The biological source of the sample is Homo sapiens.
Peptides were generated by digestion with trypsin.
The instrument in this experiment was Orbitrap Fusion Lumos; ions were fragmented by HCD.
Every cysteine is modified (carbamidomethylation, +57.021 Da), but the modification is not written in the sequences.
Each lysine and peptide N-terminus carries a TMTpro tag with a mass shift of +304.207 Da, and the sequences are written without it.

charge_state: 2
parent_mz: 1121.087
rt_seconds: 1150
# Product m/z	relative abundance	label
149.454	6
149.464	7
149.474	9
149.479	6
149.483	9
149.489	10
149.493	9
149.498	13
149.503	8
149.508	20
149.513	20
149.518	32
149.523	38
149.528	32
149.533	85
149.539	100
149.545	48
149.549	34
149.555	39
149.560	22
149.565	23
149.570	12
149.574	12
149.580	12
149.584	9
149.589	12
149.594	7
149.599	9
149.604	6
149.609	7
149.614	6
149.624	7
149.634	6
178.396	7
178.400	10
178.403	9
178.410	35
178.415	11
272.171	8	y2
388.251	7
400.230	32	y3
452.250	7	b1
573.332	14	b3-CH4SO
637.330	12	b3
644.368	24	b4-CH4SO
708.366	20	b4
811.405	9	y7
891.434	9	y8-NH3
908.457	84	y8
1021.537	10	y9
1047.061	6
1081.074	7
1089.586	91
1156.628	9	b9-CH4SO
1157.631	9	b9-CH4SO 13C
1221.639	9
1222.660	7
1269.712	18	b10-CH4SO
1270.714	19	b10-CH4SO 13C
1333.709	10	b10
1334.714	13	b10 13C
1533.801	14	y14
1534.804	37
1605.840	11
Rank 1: M(ox)GQAPSQSLLPPAQDQPR - 99%
PTMs: oxidation on M1; Molecular formula: C89[13C]7H158N26[15N]2O31S; Share of listed intensity explained: 26%; Protein match: Serine/arginine repetitive matrix protein 2 (SRRM2, Q9UQ35); Species: Homo sapiens; Observed mass: 2240.159 Da; Order taken from the database: G2-Q3, P5-L9, P12-D15, P17-R18